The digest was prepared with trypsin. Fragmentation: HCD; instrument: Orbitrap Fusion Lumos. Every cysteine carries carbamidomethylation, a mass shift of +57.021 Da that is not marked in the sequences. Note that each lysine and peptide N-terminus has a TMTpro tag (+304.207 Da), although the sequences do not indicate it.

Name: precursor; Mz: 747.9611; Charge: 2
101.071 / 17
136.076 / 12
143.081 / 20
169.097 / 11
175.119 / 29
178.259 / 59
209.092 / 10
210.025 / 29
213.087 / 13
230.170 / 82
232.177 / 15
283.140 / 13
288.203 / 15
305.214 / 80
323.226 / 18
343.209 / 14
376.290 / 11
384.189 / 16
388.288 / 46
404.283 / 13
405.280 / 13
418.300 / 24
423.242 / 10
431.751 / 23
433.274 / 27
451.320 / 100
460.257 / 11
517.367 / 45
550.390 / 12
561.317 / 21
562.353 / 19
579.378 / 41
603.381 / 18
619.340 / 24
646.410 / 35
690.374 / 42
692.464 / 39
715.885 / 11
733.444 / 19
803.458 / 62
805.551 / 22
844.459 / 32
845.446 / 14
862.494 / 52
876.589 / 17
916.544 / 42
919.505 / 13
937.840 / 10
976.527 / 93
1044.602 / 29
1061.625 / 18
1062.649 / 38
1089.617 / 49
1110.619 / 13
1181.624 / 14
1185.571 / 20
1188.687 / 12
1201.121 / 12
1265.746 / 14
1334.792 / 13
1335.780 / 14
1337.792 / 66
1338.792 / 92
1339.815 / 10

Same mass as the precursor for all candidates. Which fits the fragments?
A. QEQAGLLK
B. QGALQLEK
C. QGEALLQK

C fits best.

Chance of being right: 99%
What each peak is: y(1) 451.320; y(2) 579.378; y(3) 692.464; y(4) 805.551; y(5) 876.589; y(7) 1062.649; b(1) 433.274; b(3) 619.340; b(4) 690.374; b(5) 803.458; b(6) 916.544; b(7) 1044.602; y(2)-NH3 562.353; a(1) 405.280; Imm-Q 101.071; tag ion 305.214